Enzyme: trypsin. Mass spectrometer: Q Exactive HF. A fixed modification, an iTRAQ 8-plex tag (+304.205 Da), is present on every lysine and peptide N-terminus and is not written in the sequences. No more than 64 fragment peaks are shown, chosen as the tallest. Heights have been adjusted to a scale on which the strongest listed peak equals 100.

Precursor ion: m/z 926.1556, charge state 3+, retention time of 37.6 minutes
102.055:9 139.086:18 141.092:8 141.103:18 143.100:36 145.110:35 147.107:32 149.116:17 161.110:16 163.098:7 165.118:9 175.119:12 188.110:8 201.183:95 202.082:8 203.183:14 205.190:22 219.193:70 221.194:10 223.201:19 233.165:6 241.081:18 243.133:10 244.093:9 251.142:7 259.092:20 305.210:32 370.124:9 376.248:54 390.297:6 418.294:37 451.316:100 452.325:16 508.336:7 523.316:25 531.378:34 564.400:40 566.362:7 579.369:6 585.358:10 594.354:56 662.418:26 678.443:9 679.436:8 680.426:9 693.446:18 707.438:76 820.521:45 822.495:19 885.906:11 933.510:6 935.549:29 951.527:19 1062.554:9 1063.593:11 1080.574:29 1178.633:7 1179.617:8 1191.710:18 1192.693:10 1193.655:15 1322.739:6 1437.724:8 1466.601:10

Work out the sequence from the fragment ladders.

With a charge of 3+, the precursor at m/z 926.1556 amounts to 2775.445 Da as a neutral molecule.

y-ion ladder, read starting at the C-terminus, from H2O plus a proton (19.018):
y1 451.316: +432.298 = K(+304.21)
y2 564.400: +113.084 = L/I
y3 693.446: +129.046 = E
y5 951.527: +258.081 = a mass that would fit E + E
y6 1080.574: +129.047 = E
y7 1193.655: +113.081 = L/I
Subtracting the last y ion from MH+: 1582.80 = a gap, not read here

Beginning at a proton (1.007), read the b ions from the N-terminus:
b1 376.248: +375.241 = A with the terminal +304.21
b2 523.316: +147.068 = F
b3 594.354: +71.038 = A
b4 707.438: +113.084 = L/I
b5 820.521: +113.083 = L/I
b6 935.549: +115.028 = D
b8 1178.633: +243.084 = tentatively D + Q, or E + N, or G + W, order unknown

The complement of y 1193.655 lies 405.17 from b 1178.633: a gap, not read here

Putting the steps together: AFALLD(243.084 Da)(405.17 Da)LE(258.081 Da)ELK. This is not a full sequence. L stands for leucine or isoleucine, which have the same mass.

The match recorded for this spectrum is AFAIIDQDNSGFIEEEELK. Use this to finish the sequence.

243.084 = QD (calculated 243.086)
405.17 = NSGF (calculated 405.165)
258.081 = EE (calculated 258.085)
The peptide's calculated mass is 2775.443 Da.

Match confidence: 0.99
Labelled peaks: {"y1+": 451.316, "b4+": 707.438, "b3+": 594.354, "b1+": 376.248, "b5+": 820.521, "y2+": 564.400, "tag ion": 305.210, "b6+": 935.549, "y6+": 1080.574, "b2+": 523.316, "int EE": 259.092, "y5+": 951.527, "int EE-H2O": 241.081, "y3+": 693.446, "y7+": 1193.655, "int IE": 243.133, "imm(E)": 102.055, "y6-H2O+": 1062.554, "int DQ": 244.093, "int NS": 202.082, "b8+": 1178.633, "a3+": 566.362, "y5-H2O+": 933.510}